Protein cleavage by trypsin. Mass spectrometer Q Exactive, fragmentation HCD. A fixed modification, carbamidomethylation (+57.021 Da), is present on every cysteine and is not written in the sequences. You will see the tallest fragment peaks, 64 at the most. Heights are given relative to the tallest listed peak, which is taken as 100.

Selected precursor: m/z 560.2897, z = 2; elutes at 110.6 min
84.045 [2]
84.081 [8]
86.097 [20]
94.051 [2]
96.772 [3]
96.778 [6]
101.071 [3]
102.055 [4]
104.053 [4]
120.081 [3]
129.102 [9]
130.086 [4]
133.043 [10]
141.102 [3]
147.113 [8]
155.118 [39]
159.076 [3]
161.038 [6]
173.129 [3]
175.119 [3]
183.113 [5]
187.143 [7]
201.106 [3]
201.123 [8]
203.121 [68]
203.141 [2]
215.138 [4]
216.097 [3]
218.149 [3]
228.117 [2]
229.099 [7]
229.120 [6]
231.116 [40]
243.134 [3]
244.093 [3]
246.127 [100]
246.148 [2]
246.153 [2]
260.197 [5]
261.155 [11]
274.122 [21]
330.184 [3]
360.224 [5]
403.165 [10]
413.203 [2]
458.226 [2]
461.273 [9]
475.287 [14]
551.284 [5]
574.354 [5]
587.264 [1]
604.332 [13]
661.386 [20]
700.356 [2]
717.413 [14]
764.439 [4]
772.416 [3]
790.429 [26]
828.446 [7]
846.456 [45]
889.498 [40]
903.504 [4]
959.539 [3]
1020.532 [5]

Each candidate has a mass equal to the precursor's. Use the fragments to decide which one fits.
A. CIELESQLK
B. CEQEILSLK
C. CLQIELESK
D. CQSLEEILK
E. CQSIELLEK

A, i.e. CIELESQLK. Tally of matched b and y ions: 9 for A, 3 for B, 4 for C, 3 for D and 2 for E.

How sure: 0.99
Fragment annotation: y(1) at 147.113 | y(2) at 260.197 | y(4) at 475.287 | y(5) at 604.332 | y(6) at 717.413 | y(7) at 846.456 | y(8) at 959.539 | b(2) at 274.122 | b(3) at 403.165 | y(1)-H2O at 129.102 | y(1)-NH3 at 130.086 | y(7)-H2O at 828.446 | a(1) at 133.043 | a(2) at 246.127 | precursor-H2O++ at 551.284 | IE-CO internal at 215.138 | SQ internal at 216.097 | IE internal at 243.134 | LESQ internal at 458.226 | E-H2O immonium at 84.045 | K-NH3 immonium at 84.081 | L/I immonium at 86.097 | Q immonium at 101.071 | E immonium at 102.055
Looks chimeric with: VMVESITVGGK (2+, m/z 560.31): b(2) at 231.116 | y(3) at 261.155 | b(3) at 330.184 | y(4) at 360.224 | y(5) at 461.273 | y(6) at 574.354 | y(7) at 661.386 | y(8) at 790.429 | y(9) at 889.498